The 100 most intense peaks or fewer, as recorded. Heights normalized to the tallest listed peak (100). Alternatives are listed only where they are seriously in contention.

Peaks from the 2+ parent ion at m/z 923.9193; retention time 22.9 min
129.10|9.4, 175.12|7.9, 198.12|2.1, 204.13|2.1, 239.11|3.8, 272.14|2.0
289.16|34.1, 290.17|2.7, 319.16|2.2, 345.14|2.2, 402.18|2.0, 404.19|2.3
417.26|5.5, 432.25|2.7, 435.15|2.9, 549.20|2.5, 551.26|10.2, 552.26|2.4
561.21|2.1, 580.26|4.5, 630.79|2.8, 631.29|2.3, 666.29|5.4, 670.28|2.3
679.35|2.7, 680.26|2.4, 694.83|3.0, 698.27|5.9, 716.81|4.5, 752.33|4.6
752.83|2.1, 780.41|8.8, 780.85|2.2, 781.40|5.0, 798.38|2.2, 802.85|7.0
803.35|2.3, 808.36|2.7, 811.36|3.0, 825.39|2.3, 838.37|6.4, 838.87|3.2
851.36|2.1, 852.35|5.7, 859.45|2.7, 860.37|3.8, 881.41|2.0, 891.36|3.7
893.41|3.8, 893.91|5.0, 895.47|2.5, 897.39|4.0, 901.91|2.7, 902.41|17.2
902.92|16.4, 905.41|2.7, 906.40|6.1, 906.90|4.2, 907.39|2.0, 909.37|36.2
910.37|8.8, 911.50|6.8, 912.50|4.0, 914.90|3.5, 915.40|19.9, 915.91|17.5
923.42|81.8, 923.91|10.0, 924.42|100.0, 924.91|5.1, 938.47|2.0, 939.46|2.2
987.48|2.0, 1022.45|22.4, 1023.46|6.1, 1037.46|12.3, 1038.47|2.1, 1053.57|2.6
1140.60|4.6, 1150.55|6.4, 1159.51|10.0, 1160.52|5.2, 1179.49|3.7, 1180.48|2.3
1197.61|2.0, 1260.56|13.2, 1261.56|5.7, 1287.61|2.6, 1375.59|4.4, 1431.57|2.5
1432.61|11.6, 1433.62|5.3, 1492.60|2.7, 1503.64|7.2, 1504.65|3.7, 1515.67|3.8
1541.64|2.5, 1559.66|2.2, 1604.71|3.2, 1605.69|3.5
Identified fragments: 175.12 -> y1 +R | 289.16 -> y2 +N | 404.19 -> y3 +D | 551.26 -> y4 +F | 666.29 -> y5 +D | 852.35 -> y7 +GE | 909.37 -> y8 +G | 1022.45 -> y9 +L | 1159.51 -> y10 +H | 580.26 -> y10^2 | 1260.56 -> y11 +T | 630.79 -> y11^2 | 1375.59 -> y12 +D | 1432.61 -> y13 +G | 716.81 -> y13^2 | 1503.64 -> y14 +A | 752.33 -> y14^2 | 1604.71 -> y15 +T | 802.85 -> y15^2 | 838.37 -> y16^2 +A | 825.39 -> b8 | 938.47 -> b9 +L | 272.14 -> y2-17 | 891.36 -> y8-18 | 808.36 -> b8-17 | 1541.64 -> b15-17 | 915.40 -> precursor-17^2 | 239.11 -> int(TH) | 345.14 -> int(TAGD) | 290.17 -> y2 iso1 | 552.26 -> y4 iso1 | 631.29 -> y11^2 iso1 | 752.83 -> y14^2 iso1 | 803.35 -> y15^2 iso1 | 838.87 -> y16^2 iso1 | 910.37 -> y8 iso1 | 915.91 -> precursor-17^2 iso1 | 1023.46 -> y9 iso1 | 1160.52 -> y10 iso1 | 1261.56 -> y11 iso1 | 1433.62 -> y13 iso1 | 1504.65 -> y14 iso1
Proposed sequence: [Carbamyl]-KATAGDTHLGGEDFDNR 99%
PTMs: carbamylation on the N-terminus | Elemental formula: C75H115N25O30 | Matched intensity: 43% | Cleavages seen: 15 of 16 | Observed mass: 1845.824 Da

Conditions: Organism(s): Homo sapiens. Recorded for this sample: clinical group: histologically normal; time: adult; material: natural killer cells; extract: basic reversed-phase peptide fractionation; method: basic reversed-phase fractionation, LTQ Orbitrap Elite; fraction: 02. Fragmentation = HCD.